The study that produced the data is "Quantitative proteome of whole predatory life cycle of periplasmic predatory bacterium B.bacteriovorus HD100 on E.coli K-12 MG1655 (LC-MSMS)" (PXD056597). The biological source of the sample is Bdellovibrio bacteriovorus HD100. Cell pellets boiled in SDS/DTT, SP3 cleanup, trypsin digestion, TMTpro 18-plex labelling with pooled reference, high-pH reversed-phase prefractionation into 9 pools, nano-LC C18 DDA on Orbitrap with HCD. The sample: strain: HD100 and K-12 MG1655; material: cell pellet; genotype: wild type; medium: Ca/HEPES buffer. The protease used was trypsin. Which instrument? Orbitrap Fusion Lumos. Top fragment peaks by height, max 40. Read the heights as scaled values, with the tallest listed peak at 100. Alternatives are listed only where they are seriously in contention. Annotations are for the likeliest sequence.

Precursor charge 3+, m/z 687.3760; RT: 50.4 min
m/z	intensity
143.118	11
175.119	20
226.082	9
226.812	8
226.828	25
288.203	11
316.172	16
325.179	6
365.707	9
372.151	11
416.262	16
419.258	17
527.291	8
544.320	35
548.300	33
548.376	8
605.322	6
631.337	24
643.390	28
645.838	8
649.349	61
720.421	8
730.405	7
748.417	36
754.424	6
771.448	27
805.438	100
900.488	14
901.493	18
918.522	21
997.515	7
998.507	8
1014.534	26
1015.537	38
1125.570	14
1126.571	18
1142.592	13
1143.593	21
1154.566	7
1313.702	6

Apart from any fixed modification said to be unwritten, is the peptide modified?
Yes, it has a TMTpro tag on the N-terminus.

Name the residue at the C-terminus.
R, arginine.

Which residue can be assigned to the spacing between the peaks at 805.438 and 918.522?
Between the peaks lies a gap of 113.084, matching leucine or isoleucine (L/I), for which the residue mass is 113.084.

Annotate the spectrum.
175.119 = y1 +R, 288.203 = y2 +I, 416.262 = y3 +Q, 544.320 = y4 +Q, 643.390 = y5 +V, 771.448 = y6 +Q, 900.488 = y7 +E, 1014.534 = y8 +N, 1142.592 = y9 +Q, 419.258 = b1 +[+304.2071]-N, 548.300 = b2 +E, 649.349 = b3 +T, 748.417 = b4 +V, 805.438 = b5 +G, 918.522 = b6 +I, 527.291 = y4-NH3, 754.424 = y6-NH3, 997.515 = y8-NH3, 1125.570 = y9-NH3, 631.337 = b3-H2O, 730.405 = b4-H2O, 901.493 = b6-NH3, 1143.593 = b8-NH3, 720.421 = a4, 372.151 = internal-QNE, 1126.571 = y9-NH3 13C

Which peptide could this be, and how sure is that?
[+304.2071]-NETVGIQNEQVQQIR
Assignment confidence: almost certain, 99%

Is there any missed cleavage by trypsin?
No missed sites.

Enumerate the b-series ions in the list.
b1, b2, b3, b4, b5 and b6.